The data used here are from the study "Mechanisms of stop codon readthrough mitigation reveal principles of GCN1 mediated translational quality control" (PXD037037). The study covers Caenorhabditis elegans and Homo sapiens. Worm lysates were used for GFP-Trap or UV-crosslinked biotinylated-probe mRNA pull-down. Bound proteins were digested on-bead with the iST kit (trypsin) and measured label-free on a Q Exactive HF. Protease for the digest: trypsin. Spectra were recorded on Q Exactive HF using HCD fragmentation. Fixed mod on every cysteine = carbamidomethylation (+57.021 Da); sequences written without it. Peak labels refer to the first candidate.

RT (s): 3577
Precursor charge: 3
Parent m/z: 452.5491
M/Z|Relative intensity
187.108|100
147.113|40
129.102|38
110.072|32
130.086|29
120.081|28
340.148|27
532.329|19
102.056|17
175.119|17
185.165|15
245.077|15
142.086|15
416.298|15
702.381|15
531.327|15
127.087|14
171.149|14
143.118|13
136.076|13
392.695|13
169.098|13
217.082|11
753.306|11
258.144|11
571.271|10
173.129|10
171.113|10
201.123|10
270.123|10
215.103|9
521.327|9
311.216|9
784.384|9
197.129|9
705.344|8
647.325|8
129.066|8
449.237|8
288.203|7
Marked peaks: 147.113 [y(1)]; 647.325 [y(5)]; 784.384 [y(6)]; 392.695 [y(6)++]; 449.237 [y(7)++]; 571.271 [y(9)++]; 215.103 [b(2)]; 129.102 [y(1)-H2O]; 130.086 [y(1)-NH3]; 258.144 [y(2)-H2O]; 187.108 [a(2)]; 102.056 [immonium E]; 110.072 [immonium H]
Match: DVDELHEEIEK (0.99)
Elemental formula: C57H90N14O24 | Backbone bonds with an ion: 5 of 10 | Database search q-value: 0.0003 | Protein: TPR_MLP1_2 domain-containing protein (CELE_Y39G10AR.11, Q95XR6) | Species: Caenorhabditis elegans | Precursor neutral mass: 1354.625 Da